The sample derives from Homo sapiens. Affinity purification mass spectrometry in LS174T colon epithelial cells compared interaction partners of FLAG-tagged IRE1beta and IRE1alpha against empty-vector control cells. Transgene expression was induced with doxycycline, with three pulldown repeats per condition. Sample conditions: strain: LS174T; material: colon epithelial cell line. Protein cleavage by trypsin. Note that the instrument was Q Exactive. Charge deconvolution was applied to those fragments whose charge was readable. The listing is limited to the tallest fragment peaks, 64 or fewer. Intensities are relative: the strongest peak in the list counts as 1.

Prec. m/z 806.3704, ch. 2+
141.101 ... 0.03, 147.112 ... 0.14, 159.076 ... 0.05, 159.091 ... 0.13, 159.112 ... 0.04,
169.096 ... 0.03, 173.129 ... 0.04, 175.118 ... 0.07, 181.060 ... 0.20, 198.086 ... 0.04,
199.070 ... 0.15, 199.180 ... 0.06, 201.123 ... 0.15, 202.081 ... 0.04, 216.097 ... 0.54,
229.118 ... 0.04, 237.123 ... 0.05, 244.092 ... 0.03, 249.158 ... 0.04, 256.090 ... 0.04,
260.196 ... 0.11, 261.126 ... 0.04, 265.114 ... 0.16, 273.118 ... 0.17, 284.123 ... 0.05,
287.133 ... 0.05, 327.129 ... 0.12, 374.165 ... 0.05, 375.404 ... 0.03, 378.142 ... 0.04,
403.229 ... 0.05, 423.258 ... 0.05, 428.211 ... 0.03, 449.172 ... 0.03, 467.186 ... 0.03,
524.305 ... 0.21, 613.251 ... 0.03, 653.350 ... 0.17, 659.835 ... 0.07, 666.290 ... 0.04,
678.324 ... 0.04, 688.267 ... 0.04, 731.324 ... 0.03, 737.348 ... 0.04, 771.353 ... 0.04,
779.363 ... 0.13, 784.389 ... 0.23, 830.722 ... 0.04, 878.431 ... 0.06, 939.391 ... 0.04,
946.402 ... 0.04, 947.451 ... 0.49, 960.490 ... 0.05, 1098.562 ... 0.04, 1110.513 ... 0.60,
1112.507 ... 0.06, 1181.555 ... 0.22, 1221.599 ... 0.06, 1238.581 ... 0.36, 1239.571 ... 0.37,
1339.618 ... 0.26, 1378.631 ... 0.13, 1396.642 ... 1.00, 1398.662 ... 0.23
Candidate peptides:
1. SQGTGAYYMETYLK (confidence 99%)
Monoisotopic mass: 1610.7287 Da; Error: -1.5 ppm; Backbone bonds with an ion: 12 of 13; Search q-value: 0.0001; From protein: Ribonucleoprotein PTB-binding 2 (RAVER2, Q9HCJ3); Residues: 673-686; Specificity: one end was not made by the enzyme; Order not fixed by the main ion series: S1-Q2
Labelled peaks:
141.101 ... 0.03 "unknown", 147.112 ... 0.14 "y1", 159.076 ... 0.05 "int. GT", 159.091 ... 0.13 "unknown", 159.112 ... 0.04 "unknown",
169.096 ... 0.03 "unknown", 173.129 ... 0.04 "unknown", 175.118 ... 0.07 "unknown", 181.060 ... 0.20 "unknown", 198.086 ... 0.04 "b2-H2O",
199.070 ... 0.15 "b2-NH3", 199.180 ... 0.06 "unknown", 201.123 ... 0.15 "unknown", 202.081 ... 0.04 "unknown", 216.097 ... 0.54 "b2",
229.118 ... 0.04 "unknown", 237.123 ... 0.05 "unknown", 244.092 ... 0.03 "unknown", 249.158 ... 0.04 "unknown", 256.090 ... 0.04 "b3-NH3",
260.196 ... 0.11 "y2", 261.126 ... 0.04 "unknown", 265.114 ... 0.16 "unknown", 273.118 ... 0.17 "b3", 284.123 ... 0.05 "unknown",
287.133 ... 0.05 "int. QGT", 327.129 ... 0.12 "unknown", 374.165 ... 0.05 "b4", 375.404 ... 0.03 "unknown", 378.142 ... 0.04 "unknown",
403.229 ... 0.05 "unknown", 423.258 ... 0.05 "y3", 428.211 ... 0.03 "unknown", 449.172 ... 0.03 "unknown", 467.186 ... 0.03 "unknown",
524.305 ... 0.21 "y4", 613.251 ... 0.03 "unknown", 653.350 ... 0.17 "y5", 659.835 ... 0.07 "unknown", 666.290 ... 0.04 "unknown",
678.324 ... 0.04 "unknown", 688.267 ... 0.04 "unknown", 731.324 ... 0.03 "unknown", 737.348 ... 0.04 "unknown", 771.353 ... 0.04 "unknown",
779.363 ... 0.13 "unknown", 784.389 ... 0.23 "y6", 830.722 ... 0.04 "unknown", 878.431 ... 0.06 "unknown", 939.391 ... 0.04 "unknown",
946.402 ... 0.04 "unknown", 947.451 ... 0.49 "y7", 960.490 ... 0.05 "unknown", 1098.562 ... 0.04 "unknown", 1110.513 ... 0.60 "y8",
1112.507 ... 0.06 "unknown", 1181.555 ... 0.22 "y9", 1221.599 ... 0.06 "unknown", 1238.581 ... 0.36 "y10", 1239.571 ... 0.37 "unknown",
1339.618 ... 0.26 "y11", 1378.631 ... 0.13 "y12-H2O", 1396.642 ... 1.00 "y12", 1398.662 ... 0.23 "unknown"